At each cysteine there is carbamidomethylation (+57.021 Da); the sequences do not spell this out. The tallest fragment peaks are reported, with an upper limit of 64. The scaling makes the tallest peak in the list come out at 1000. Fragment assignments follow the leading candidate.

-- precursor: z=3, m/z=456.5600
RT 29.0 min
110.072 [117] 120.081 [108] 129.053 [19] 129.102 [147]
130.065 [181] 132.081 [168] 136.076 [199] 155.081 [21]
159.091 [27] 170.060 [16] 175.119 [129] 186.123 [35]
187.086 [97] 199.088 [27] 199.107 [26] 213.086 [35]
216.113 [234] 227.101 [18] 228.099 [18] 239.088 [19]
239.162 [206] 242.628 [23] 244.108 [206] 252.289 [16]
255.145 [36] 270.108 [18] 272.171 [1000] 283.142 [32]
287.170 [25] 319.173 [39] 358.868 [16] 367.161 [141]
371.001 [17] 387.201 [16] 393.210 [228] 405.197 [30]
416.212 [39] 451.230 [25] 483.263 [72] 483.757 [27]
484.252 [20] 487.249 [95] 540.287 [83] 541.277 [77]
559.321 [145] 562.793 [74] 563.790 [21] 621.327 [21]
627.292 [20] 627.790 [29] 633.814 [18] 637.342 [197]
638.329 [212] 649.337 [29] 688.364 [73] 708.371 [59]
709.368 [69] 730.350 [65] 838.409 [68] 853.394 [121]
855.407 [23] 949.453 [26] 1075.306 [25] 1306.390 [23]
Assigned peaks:
272.171	y_2
216.113	a_2
638.329	y_6
244.108	b_2
367.161	PGPN(deam) internal
175.119	y_1
541.277	y_5
562.793	y_11^2+
709.368	y_7
838.409	y_8
730.350	b_7
416.212	TGKE internal
255.145	y_2-NH3
186.123	GK internal
213.086	PN(deam) internal
405.197	b_8-H2O^2+
483.757	y_9^2+
159.091	imm(W)
287.170	TGK internal
242.628	y_4^2+
155.081	PG internal
484.252	y_4
270.108	GPN(deam) internal
387.201	y_3
Plausible peptides:
1. GWTGKEAPGPN(deam)PR - high
Modified residues: deamidation on N11
Elemental formula: C60H90N18O19
Error: -3.5 ppm
Observed mass: 1366.658 Da

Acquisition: Organism of origin: Homo sapiens. Proteolysis was carried out with trypsin. Method used for fragmentation: HCD.